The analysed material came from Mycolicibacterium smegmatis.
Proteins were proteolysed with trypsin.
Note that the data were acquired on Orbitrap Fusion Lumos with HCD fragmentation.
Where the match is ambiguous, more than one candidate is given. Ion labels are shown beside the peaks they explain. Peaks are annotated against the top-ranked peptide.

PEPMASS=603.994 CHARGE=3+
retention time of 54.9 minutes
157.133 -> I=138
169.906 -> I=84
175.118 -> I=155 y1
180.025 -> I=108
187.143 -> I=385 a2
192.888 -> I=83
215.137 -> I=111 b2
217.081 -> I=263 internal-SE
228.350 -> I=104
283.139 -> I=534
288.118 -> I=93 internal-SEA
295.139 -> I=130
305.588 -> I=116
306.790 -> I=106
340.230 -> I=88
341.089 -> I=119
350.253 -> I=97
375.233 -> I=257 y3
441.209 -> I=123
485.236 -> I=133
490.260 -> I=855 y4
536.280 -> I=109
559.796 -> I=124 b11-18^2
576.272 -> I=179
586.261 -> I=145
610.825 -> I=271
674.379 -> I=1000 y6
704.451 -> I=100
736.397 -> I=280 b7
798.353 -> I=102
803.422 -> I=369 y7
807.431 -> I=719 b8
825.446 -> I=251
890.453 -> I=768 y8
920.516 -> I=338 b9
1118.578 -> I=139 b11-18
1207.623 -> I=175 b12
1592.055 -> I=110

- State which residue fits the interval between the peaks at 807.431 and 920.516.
  The spacing comes out at 113.085. That corresponds to leucine or isoleucine (L/I), residue mass 113.084.

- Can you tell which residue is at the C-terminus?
  Arginine, symbol R.

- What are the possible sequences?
  TLADHVVALSEAIDTVR - 99%